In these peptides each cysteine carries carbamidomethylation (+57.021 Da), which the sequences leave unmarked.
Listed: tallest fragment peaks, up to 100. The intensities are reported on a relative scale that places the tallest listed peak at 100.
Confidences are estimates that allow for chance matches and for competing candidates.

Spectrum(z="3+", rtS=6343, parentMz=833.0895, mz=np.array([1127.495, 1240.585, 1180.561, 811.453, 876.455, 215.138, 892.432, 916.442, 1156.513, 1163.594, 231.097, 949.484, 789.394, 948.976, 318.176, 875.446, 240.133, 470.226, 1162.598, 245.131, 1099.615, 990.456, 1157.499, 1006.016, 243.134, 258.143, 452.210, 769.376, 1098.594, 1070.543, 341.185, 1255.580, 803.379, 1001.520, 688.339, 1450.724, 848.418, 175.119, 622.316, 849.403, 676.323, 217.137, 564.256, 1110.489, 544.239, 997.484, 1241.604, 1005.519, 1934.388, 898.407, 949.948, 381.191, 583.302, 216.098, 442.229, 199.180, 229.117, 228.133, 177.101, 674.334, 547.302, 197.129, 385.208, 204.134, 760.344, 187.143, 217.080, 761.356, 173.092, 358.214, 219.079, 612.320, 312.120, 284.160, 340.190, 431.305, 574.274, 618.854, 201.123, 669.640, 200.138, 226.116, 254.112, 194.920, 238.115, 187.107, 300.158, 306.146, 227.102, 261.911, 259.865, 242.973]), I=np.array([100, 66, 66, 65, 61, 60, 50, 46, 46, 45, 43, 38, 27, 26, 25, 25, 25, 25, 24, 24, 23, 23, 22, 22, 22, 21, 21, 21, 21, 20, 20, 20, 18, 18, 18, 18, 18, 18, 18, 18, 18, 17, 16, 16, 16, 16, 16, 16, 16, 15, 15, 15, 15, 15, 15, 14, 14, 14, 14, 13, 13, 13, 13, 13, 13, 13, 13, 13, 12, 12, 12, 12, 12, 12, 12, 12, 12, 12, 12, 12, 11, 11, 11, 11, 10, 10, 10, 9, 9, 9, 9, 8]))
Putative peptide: GSLTEILTSQNILHETAQNENGK
Confidence in the match: 0.90
Precursor mass error: +0.4 ppm | Bond coverage: 10 of 22 | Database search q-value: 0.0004 | Source protein: BLOC1S6 (MEDL_50677, A0A8S3U400) | Measured neutral mass: 2496.247 Da | Stretches of unproven order: G1-L3, T4-E5, T8-I12, E15-T16, A17-E20, G22-K23
Peaks accounted for:
204.134	y2
318.176	y3
760.344	y7
990.456	y9
1127.495	y10
564.256	y10^2
1240.585	y11
892.432	y16^2
948.976	y17^2
1005.519	y18^2
258.143	b3
187.107	y2-NH3
544.239	y5-NH3
1110.489	y10-NH3
789.394	y14-H2O^2
240.133	b3-H2O
341.185	b4-H2O
470.226	b5-H2O
583.302	b6-H2O
949.484	y17^2 13C
1006.016	y18^2 13C

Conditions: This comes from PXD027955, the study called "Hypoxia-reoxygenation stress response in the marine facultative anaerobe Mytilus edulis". Sample origin: Mytilus edulis. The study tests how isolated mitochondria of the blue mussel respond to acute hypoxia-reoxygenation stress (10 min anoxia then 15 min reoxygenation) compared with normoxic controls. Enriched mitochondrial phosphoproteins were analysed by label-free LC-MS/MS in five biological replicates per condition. Sample conditions: material: digestive gland mitochondria; extract: phosphoprotein enrichment; treatment: normoxic control. Digestion was done with trypsin. The measurements were made on Q Exactive.